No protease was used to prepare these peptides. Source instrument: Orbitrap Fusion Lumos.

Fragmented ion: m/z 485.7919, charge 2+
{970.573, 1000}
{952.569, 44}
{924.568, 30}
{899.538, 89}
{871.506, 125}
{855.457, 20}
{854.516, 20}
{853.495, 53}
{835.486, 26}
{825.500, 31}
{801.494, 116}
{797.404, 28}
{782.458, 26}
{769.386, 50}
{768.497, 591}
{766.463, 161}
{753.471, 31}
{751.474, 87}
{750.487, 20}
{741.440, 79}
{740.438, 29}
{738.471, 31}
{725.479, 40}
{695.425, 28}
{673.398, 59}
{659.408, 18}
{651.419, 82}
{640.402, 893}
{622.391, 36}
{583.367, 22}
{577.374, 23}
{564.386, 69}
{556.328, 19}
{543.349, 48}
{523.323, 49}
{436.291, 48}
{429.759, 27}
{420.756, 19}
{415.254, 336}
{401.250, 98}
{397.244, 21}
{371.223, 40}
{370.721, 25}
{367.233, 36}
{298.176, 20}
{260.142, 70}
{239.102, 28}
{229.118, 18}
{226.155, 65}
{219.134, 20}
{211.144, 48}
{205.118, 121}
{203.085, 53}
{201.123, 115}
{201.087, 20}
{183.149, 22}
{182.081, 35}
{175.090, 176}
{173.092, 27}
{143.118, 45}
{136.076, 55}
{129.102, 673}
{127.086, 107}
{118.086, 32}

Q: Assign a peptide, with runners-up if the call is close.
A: AMKPKPLSV, 99%

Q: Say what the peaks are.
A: 118.086 [y1], 175.090 [a2], 183.149 [internal-PL-CO], 201.123 [internal-LS], 203.085 [b2], 205.118 [y2], 211.144 [internal-PL], 226.155 [internal-KP], 260.142 [internal-MK], 298.176 [internal-PLS], 397.244 [y4-H2O], 415.254 [y4], 436.291 [internal-PKPL], 523.323 [internal-PKPLS], 543.349 [y5], 556.328 [b5], 622.391 [y6-H2O], 640.402 [y6], 738.471 [a7], 750.487 [y7-H2O], 751.474 [y7-NH3], 766.463 [b7], 768.497 [y7], 825.500 [a8], 835.486 [b8-H2O], 853.495 [b8], 899.538 [y8], 970.573 [precursor]

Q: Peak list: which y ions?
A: y1, y2, y4, y5, y6, y7 and y8.